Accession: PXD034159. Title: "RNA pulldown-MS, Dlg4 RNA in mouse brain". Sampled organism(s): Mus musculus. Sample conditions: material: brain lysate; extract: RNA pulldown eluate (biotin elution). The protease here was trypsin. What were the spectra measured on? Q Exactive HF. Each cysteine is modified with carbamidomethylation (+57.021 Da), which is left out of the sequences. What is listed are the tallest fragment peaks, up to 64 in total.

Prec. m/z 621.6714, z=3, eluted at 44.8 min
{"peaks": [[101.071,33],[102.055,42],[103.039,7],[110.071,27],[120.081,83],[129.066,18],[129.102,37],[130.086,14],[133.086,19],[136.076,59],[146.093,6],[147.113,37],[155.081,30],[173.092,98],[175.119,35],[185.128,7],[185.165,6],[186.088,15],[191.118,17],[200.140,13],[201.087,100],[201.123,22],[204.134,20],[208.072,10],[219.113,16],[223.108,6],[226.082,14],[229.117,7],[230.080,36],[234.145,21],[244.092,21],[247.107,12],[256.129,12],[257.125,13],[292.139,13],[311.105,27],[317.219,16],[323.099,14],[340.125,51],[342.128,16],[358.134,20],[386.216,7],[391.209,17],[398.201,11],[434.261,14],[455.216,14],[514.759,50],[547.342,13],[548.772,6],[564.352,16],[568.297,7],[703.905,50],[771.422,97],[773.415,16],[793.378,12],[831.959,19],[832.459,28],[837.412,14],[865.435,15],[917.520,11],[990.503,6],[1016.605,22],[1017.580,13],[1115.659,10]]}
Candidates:
#1 AEAGQPGHVVELQLSLSK | 99%
Modified residues: none
Elemental formula: C81H135N23O27
Precursor error: +1.4 ppm
Intensity explained: 40%
Cleavages seen: 9 of 17
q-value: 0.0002
Species: Mus musculus
Residues the ladder does not order: A1-E2, A3-Q5, P6-H8, E11-Q13, S15-L16
Annotation: Q immonium 101.071 | E immonium 102.055 | H immonium 110.071 | y1-H2O 129.102 | y1-NH3 130.086 | y1 147.113 | a2 173.092 | b2 201.087 | y2 234.145 | int AGQ 257.125 | int PGH 292.139 | int PGHV 391.209 | y4 434.261 | y5 547.342 | y13++ 703.905 | y16++ 831.959 | y16++ M+1 832.459 | y8 917.520 | y9 1016.605 | y10 1115.659